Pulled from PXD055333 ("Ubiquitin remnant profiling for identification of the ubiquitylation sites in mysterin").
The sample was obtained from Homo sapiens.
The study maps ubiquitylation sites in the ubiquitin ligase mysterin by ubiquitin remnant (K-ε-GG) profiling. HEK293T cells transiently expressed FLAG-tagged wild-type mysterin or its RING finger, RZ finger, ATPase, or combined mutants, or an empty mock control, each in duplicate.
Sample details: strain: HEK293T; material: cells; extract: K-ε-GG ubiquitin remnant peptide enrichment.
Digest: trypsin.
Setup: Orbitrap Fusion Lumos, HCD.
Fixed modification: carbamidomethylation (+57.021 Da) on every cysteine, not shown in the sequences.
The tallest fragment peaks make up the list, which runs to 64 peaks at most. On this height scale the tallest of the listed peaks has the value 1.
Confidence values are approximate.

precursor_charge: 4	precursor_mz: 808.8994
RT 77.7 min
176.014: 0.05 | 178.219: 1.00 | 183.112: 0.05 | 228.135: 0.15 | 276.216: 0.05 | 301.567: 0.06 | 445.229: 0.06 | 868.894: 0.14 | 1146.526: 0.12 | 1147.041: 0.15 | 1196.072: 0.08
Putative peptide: LNLSASNAAVAELK[+114.0429]PDCCIDDVIHHEVK, 0.60
Peak assignments: {"b2": 228.135, "y14 2+": 868.894, "y18 2+": 1146.526, "y19 2+": 1196.072}